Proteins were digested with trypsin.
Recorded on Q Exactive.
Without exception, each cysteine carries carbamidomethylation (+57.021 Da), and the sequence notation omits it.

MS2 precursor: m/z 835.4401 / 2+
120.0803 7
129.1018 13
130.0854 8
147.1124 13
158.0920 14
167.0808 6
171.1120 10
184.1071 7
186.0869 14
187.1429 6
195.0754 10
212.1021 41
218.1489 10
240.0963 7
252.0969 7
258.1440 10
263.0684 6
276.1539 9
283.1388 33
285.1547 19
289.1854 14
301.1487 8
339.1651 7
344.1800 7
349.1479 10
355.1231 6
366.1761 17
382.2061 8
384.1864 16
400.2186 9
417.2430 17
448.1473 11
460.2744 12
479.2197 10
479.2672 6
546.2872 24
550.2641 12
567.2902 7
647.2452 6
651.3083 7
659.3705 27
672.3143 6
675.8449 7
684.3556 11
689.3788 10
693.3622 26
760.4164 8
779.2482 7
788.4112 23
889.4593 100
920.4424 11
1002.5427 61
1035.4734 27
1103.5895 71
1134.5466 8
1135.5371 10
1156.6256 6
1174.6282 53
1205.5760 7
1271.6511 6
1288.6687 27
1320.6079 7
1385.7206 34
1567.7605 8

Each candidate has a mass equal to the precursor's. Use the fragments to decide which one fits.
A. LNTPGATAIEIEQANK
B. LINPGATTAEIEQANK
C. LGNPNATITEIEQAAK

C

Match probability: 99%
Interpreted peaks: [(129.1018, "y1-H2O"), (130.0854, "y1-NH3"), (147.1124, "y1"), (171.1120, "b2"), (184.1071, "internal-NP-CO"), (212.1021, "internal-NP"), (218.1489, "y2"), (283.1388, "internal-PNA"), (285.1547, "b3"), (289.1854, "y3"), (344.1800, "internal-ITE"), (382.2061, "b4"), (384.1864, "internal-PNAT"), (400.2186, "y4-NH3"), (417.2430, "y4"), (479.2197, "b5-NH3"), (546.2872, "y5"), (550.2641, "b6-NH3"), (567.2902, "b6"), (651.3083, "b7-NH3"), (659.3705, "y6"), (684.3556, "y13-H2O^2+"), (693.3622, "y13^2+"), (788.4112, "y7"), (889.4593, "y8"), (1002.5427, "y9"), (1103.5895, "y10"), (1156.6256, "y11-H2O"), (1174.6282, "y11"), (1271.6511, "y12-NH3"), (1288.6687, "y12"), (1385.7206, "y13")]
Further peaks fit a co-eluting peptide: NADM[Oxidation]SEDM[Oxidation]QQDAVDCATQALEK, charge 3, m/z 834.67; its peaks: b2 186.0869, y2 276.1539, b4 448.1473, y4 460.2744, y6 689.3788, y7 760.4164, b7 779.2482, y8 920.4424, y9 1035.4734, y10 1134.5466, y11 1205.5760, y12 1320.6079